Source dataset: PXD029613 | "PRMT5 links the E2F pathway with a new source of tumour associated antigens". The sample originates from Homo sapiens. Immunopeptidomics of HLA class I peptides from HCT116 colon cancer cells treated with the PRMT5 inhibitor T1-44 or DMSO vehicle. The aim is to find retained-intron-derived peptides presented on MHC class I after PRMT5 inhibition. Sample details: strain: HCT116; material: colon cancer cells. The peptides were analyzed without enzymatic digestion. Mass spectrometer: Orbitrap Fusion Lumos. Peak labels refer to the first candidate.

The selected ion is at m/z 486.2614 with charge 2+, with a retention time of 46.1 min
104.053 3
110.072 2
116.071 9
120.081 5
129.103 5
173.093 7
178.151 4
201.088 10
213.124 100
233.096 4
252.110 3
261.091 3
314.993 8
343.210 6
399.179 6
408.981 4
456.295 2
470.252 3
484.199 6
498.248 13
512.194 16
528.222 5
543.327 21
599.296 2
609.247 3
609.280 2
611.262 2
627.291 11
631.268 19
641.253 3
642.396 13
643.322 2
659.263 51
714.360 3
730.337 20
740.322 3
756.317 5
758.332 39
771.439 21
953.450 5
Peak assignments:
771.439: y7
543.327: y5
642.396: y6
201.088: b2
173.093: a2
343.210: y3
456.295: y4
Assignment: AEEVSLPRA 99%
Formula: C41H70N12O15
Theoretical neutral mass: 970.5084 Da
Bonds covered: 5 of 8
Taxon: Homo sapiens
Observed mass: 970.508 Da